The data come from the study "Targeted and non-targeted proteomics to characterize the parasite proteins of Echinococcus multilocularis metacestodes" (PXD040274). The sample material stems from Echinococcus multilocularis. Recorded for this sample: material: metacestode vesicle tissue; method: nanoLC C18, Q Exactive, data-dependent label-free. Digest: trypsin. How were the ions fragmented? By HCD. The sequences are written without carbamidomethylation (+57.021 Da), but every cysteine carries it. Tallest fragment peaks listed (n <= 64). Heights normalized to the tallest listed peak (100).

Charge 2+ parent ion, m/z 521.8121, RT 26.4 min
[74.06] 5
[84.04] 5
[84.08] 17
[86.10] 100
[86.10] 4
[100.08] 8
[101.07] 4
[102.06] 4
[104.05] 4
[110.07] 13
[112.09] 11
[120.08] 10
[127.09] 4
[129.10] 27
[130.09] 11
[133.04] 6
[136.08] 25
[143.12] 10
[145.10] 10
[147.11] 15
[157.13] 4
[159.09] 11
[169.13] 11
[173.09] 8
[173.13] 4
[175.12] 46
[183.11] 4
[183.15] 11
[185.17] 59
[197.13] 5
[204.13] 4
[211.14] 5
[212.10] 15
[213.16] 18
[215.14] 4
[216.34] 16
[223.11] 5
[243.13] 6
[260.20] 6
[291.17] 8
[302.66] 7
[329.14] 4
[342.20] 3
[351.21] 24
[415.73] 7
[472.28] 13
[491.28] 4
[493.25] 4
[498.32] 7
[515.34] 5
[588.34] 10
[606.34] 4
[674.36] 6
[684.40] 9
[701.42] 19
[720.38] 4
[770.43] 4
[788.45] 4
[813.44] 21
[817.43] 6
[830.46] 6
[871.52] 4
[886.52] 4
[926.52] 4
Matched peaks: [(175.12, "y1+"), (515.34, "y4+"), (701.42, "y5+"), (351.21, "y5++"), (830.46, "y6+"), (415.73, "y6++"), (472.28, "y7++"), (213.16, "b2+"), (342.20, "b3+"), (498.32, "y4-NH3+"), (684.40, "y5-NH3+"), (813.44, "y6-NH3+"), (926.52, "y7-NH3+"), (185.17, "a2+"), (215.14, "int. IE-CO"), (243.13, "int. IE"), (84.04, "imm E-H2O"), (86.10, "imm L/I"), (102.06, "imm E"), (112.09, "imm R-NH3"), (159.09, "imm W")]
Putative peptide: VIEWALRR (confidence 0.99)
Calculated mass: 1041.6083 Da
Error: +1.2 ppm
Share of listed intensity explained: 53%
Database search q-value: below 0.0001
Observed mass: 1041.610 Da